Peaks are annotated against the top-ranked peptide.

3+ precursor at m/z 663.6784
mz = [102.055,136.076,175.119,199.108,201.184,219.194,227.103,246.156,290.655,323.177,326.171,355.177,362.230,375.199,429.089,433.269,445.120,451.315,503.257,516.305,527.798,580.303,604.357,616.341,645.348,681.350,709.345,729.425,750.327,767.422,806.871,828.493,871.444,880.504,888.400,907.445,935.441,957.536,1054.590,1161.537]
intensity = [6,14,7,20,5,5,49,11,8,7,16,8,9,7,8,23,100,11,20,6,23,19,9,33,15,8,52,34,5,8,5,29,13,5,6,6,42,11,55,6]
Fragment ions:
y1 +R: 175.119
y2 +A: 246.156
y3 +E: 375.199
y4 +Q: 503.257
y5 +L: 616.341
y6 +L: 729.425
y7 +V: 828.493
y8 +E: 957.536
y9 +P: 1054.590
y9++: 527.798
b1 +[+304.2054]-G: 362.230
b2 +A: 433.269
b3 +M[+15.9949]: 580.303
b4 +E: 709.345
b6 +PE: 935.441
b8 +PE: 1161.537
b3-CH4SO: 516.305
b4-CH4SO: 645.348
b6-CH4SO: 871.444
a4: 681.350
a6: 907.445
int EP-CO: 199.108
int EP: 227.103
int PEV: 326.171
immonium E: 102.055
Shortlist: {"[+304.2054]-GAM[+15.9949]EPEPEVLLQEAR": "high"}
Molecular formula: C78[13C]7H141N22[15N]O29S | Monoisotopic mass: 1988.0191 Da | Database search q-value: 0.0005 | Measured neutral mass: 1988.013 Da

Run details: Sampled organism(s): Rattus rattus. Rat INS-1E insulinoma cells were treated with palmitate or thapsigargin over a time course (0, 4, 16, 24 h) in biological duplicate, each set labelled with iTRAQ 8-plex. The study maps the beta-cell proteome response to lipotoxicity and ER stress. Recorded for this sample: material: INS-1E insulinoma cells; strain: INS-1E. Digestion of the proteins employed trypsin. Spectra from LTQ Orbitrap Velos, fragmentation method HCD.